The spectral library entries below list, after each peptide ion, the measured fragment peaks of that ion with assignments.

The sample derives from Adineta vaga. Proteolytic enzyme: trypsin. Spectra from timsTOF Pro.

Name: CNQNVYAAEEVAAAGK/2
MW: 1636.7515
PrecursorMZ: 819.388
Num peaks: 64
243.109 44 NQ internal
275.173 58 y3
325.151 51
346.118 175 b3
346.211 73 y4
387.153 61
417.246 172 y5
426.108 67
443.137 123 b4-NH3
460.164 468 b4
460.192 42
462.158 70
492.196 39
497.182 39
500.238 48
505.245 51 QNVY internal
514.208 177
516.313 73 y6
525.174 96
531.238 239 a5
542.203 312 b5-NH3
559.232 681 b5
564.243 44
571.282 43
578.206 40
611.261 50
642.317 54
645.357 134 y7
663.305 73
671.211 46
677.276 49
678.269 47
688.248 48
702.354 86
705.265 105 b6-NH3
705.287 38
706.265 124
710.856 178 y14^2+
722.297 175 b6
735.337 50
773.368 40
774.400 268 y8
776.310 47 b7-NH3
793.331 110 b7
802.356 42
802.866 92
805.374 56
810.871 190 precursor-NH3^2+
821.402 488
822.427 42
845.436 602 y9
847.341 155 b8-NH3
847.429 49
865.377 40
871.415 56
876.408 44
877.419 45
916.475 799 y10
972.480 76
1079.538 999 y11
1089.518 62
1135.536 47
1178.609 80 y12
1292.651 78 y13
Posterior probability: 0.99